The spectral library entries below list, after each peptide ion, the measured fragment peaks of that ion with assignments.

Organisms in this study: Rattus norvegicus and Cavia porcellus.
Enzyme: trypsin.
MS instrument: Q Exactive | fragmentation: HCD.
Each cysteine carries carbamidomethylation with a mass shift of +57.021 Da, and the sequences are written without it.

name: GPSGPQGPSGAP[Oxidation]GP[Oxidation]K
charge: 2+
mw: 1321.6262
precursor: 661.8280
mz: [92.419,97.029,100.077,101.072,102.056,110.072,112.088,115.088,116.072,126.056,127.040,127.051,127.088,129.067,129.103,130.087,131.083,136.076,138.056,141.067,141.103,143.083,143.119,145.050,145.062,145.098,147.114,155.083,157.098,158.094,159.078,167.083,168.067,169.062,169.098,171.078,171.114,173.058,173.094,175.120,181.099,183.078,185.094,186.089,186.125,187.073,188.104,195.078,197.093,200.105,204.088,204.135,212.104,213.089,224.105,226.085,226.120,228.099,240.100,242.116,242.151,258.111,260.163,268.132,272.174,281.127,283.144,284.127,286.152,297.158,299.137,299.173,300.121,303.181,311.177,317.184,329.195,341.149,380.158,392.160,412.226,430.234,469.257,474.234,488.256,528.293,572.794,641.343,645.315,657.348,710.368,711.361,726.371,734.343,741.365,742.373,781.391,799.391,838.410,858.396]
height: [21,15,11,44,30,44,13,23,10,31,22,18,100,25,84,19,16,16,53,18,26,38,15,15,19,24,26,78,15,17,23,25,16,11,24,92,9,17,12,73,12,10,19,14,16,24,20,9,9,10,20,25,14,14,23,9,34,10,17,26,31,17,16,18,10,18,21,11,12,16,16,18,13,9,9,14,23,9,10,9,24,45,12,15,10,11,10,39,9,10,36,16,9,9,17,21,9,21,14,15]
ion: [null,null,null,"immonium Q",null,null,null,null,null,null,null,null,"a2",null,"y1-H2O","y1-NH3",null,null,null,null,null,null,null,null,null,null,"y1","b2",null,null,null,null,null,null,null,null,null,null,null,null,null,null,null,null,null,null,null,null,null,null,null,null,null,null,"b3-H2O",null,null,null,null,"b3","y2-H2O",null,"y2",null,null,"b4-H2O","internal GPQ","internal P[Oxidation]GP[Oxidation]",null,null,"b4","y3-H2O",null,null,null,"y3",null,null,null,null,null,"y4",null,null,null,null,null,null,"y7",null,null,null,null,null,null,"y8","y9-H2O","y9",null,null]
Conf.: 0.90

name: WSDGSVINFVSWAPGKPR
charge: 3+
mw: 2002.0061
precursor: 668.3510
mz: [141.103,143.119,147.114,157.098,158.094,159.093,169.099,169.135,170.061,171.114,173.130,175.121,183.115,183.151,185.094,185.167,187.146,197.130,199.109,199.182,200.104,200.141,201.125,211.146,212.105,213.088,213.162,215.141,217.137,219.151,223.110,226.121,227.103,227.178,228.136,229.120,233.167,234.126,238.120,243.134,244.167,246.127,247.147,251.104,251.152,255.148,256.131,257.094,258.146,260.199,261.161,272.175,274.122,277.677,283.179,298.179,300.157,341.153,345.227,359.030,369.218,456.246,457.299,482.310,488.316,498.165,537.321,553.344,554.346,559.351,569.335,597.228,622.364,625.383,628.425,672.442,713.409,727.491,739.450,765.356,774.422,781.471,811.469,856.571,868.503,878.441,883.481,887.505,890.559,898.497,943.608,961.602,979.521,997.571,1040.646,1090.639,1127.683,1144.644,1145.626,1258.680]
height: [11,13,36,9,13,95,12,13,16,12,16,61,9,87,15,23,19,18,10,31,10,11,33,59,11,14,12,25,11,25,33,21,9,18,18,14,17,11,11,10,13,10,12,12,10,10,12,13,10,24,20,19,10,11,18,33,10,10,14,13,19,11,11,19,12,10,11,12,100,23,11,10,11,33,11,14,9,15,9,11,18,13,29,9,9,11,9,16,20,90,11,17,12,26,29,17,23,13,11,20]
ion: [null,null,null,null,"y1-NH3","immonium W",null,null,null,null,null,"y1",null,null,null,null,null,null,null,null,null,null,null,null,null,null,null,null,null,null,null,"internal APG",null,null,null,null,null,null,null,null,null,"a2",null,null,null,"y2-NH3",null,null,null,null,null,"y2","b2","y5²⁺","internal PGK",null,null,null,null,null,null,null,null,null,null,null,"y5-NH3",null,"y5",null,null,null,null,"y6",null,null,null,null,null,null,null,null,"y7",null,null,null,null,null,null,"y8",null,null,null,"y9",null,null,null,"y10",null,"y11"]
Conf.: 0.99